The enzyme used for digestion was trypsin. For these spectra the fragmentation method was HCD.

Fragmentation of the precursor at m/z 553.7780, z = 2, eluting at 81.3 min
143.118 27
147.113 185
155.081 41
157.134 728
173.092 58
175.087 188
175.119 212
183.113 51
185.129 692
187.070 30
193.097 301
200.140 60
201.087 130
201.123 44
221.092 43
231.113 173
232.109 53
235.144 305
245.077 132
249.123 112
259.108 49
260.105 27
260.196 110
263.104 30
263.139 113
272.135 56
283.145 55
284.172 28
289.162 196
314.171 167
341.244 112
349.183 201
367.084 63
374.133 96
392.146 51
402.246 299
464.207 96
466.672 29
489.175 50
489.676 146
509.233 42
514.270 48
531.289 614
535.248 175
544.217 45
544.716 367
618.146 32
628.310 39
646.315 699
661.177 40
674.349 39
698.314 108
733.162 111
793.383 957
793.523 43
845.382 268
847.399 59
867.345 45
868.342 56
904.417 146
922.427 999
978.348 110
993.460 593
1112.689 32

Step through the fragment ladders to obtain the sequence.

The 2+ precursor at m/z 553.7780 corresponds to a neutral mass of 1105.541 Da.

Start at 19.018 (water plus a proton) and follow the y series from the C-terminus:
y1 175.119: +156.101 = R
y2 289.162: +114.043 = N
y3 402.246: +113.084 = L/I
y4 531.289: +129.043 = E
y5 646.315: +115.026 = D
y6 793.383: +147.068 = F
y7 922.427: +129.044 = E
y8 993.460: +71.033 = A
Difference between MH+ and the last y ion: 113.09 = L/I

From a start of one proton (1.007), the b ions read from the N-terminal end:
b2 185.129: +184.122 = maybe A + L/I; order not shown
b3 314.171: +129.042 = E

The peptide in the match is LAEFDEINR, at 1105.540 Da by calculation. Caveat: nothing in these steps tells L from I.

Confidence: secure, 99%
Assigned peaks:
157.134	a2
173.092	internal AE-CO
175.119	y1
185.129	b2
201.087	internal AE
245.077	internal DE
263.104	internal FD
272.135	y2-NH3
289.162	y2
314.171	b3
374.133	internal EFD-H2O
392.146	internal EFD
402.246	y3
531.289	y4
628.310	y5-H2O
646.315	y5
793.383	y6
904.417	y7-H2O
922.427	y7
993.460	y8